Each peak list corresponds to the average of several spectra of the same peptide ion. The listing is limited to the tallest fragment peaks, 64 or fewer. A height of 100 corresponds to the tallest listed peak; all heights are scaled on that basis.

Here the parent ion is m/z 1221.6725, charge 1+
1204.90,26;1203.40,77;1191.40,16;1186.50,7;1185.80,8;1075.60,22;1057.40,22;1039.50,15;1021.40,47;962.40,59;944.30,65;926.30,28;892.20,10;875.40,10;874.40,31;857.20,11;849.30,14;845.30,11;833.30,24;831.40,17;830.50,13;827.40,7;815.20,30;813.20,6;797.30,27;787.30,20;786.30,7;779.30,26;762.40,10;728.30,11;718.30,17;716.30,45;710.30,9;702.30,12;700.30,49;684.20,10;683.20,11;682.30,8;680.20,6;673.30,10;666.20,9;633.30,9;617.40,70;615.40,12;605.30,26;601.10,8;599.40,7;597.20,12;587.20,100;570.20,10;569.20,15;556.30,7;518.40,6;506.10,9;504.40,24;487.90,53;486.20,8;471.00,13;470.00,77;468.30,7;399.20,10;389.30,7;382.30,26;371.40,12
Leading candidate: SIFSAVLDELK
P(correct): 0.99
Could also be: none
Intensity explained: 53%
Backbone bonds with an ion: 9 of 10
Protein match: Carbamoyl-phosphate synthase [ammonia], mitochondrial (Cps1, P07756)
Residues: 1090-1100
Protein's organism: Rattus norvegicus
Peak identities:
587.20 → b6-H2O+
1203.40 → precursor-H2O+
617.40 → y5+
944.30 → b9-H2O+
962.40 → b9+
700.30 → b7-H2O+
1021.40 → y9+
716.30 → y6+
874.40 → y8+
815.20 → b8-H2O+
605.30 → b6+
833.30 → b8+
1075.60 → b10+
1057.40 → b10-H2O+
787.30 → y7+
718.30 → b7+
875.40 → y8+ isotope
506.10 → b5+
486.20 → y4-H2O+

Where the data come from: Species of origin: Rattus norvegicus. MS/MS fragmentation: CID. Fragment tolerance: 0.5 m/z.